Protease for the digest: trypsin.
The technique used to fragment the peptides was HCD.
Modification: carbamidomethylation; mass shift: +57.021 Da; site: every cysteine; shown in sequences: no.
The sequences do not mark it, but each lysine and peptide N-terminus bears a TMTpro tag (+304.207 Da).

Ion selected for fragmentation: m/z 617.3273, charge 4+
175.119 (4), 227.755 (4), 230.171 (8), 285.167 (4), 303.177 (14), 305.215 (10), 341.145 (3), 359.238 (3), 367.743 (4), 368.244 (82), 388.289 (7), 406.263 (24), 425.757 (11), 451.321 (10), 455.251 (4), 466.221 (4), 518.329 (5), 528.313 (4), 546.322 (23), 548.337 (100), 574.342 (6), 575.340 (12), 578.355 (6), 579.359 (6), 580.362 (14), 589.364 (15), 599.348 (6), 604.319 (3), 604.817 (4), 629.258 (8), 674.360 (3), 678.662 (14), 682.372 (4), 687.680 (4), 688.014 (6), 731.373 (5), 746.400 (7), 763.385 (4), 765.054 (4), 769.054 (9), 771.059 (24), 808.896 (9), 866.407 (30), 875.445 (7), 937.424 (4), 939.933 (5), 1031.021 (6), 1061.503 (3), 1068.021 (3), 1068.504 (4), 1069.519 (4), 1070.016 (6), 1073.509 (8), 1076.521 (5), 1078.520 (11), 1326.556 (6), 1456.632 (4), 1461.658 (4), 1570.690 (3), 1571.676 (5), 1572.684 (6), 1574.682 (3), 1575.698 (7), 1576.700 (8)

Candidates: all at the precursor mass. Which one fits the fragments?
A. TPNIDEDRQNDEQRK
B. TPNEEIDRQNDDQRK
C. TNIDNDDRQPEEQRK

B, i.e. TPNEEIDRQNDDQRK.

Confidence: almost certain
Ions assigned:
451.321: y1
368.244: y3++
425.757: y4++
604.319: y7++
682.372: y8++
455.251: y8+++
1031.021: y14++
687.680: y14+++
406.263: b1
746.400: b4
875.445: b5
808.896: b11++
866.407: b12++
731.373: y9-NH3++
599.348: b3-H2O
589.364: a3
341.145: int(PNE)
305.215: intact tag
604.817: y7++ isotope
688.014: y14+++ isotope